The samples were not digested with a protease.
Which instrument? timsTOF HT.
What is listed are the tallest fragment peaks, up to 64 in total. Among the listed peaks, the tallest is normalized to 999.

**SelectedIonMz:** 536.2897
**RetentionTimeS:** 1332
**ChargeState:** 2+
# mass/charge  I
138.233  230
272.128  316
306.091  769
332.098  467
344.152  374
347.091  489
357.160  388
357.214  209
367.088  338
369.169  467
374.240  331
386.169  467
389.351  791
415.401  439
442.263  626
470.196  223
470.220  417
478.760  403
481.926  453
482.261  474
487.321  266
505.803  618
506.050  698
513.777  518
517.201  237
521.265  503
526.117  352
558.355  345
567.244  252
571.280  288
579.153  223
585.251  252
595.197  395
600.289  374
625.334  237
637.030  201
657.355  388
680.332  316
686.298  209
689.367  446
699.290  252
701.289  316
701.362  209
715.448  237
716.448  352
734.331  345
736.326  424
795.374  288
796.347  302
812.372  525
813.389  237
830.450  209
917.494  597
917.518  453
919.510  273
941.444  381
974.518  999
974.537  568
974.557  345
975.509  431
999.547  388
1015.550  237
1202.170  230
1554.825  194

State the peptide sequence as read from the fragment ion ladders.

Precursor: m/z 536.2897; charge: 2+; neutral mass: 1070.565 Da.

y ions, from the C-terminus, starting at water plus a proton (19.018):
y? 374.240: +355.222 = a gap that this step does not resolve
y? 487.321: +113.081 = L/I
y? 715.448: +228.127 = tentatively D + L/I, or E + V, order unknown
y? 917.494: +202.046 = tentatively D + S, order unknown
y? 974.518: +57.024 = G
How far from the last y ion to MH+? 97.05 = P

We read the b series from the N-terminus, starting from a proton (1.007):
b? 470.220: +469.213 = a gap that this step does not resolve
b? 585.251: +115.031 = D
b? 812.372: +227.121 = tentatively A + R, or L/I + N, or Q + V, order unknown
End of the b ladder to MH+ - H2O: 241.19 = tentatively K + L/I, order unknown

Across the two ladders, b 470.220 to the complement of y 715.448: 113.09 = L/I
Across the two ladders, b 812.372 to the complement of y 374.240: 114.03 = N

From these steps alone: PG[202.046 Da]LDLN[241.19 Da]. L is written for L/I.

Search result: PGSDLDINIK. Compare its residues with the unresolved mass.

- SD: calculated 202.059, observed 202.046
- IK: calculated 241.179, observed 241.19
The whole peptide comes to 1070.561 Da, against 1070.565 measured.

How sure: near certain
Ions assigned:
| m/z | ion |
|---|---|
| 357.214 | y3-NH3 |
| 374.240 | y3 |
| 470.220 | b5 |
| 478.760 | y9-H2O 2+ |
| 487.321 | y4 |
| 567.244 | b6-H2O |
| 585.251 | b6 |
| 680.332 | b7-H2O |
| 715.448 | y6 |
| 812.372 | b8 |
| 830.450 | y7 |
| 917.494 | y8 |
| 974.518 | y9 |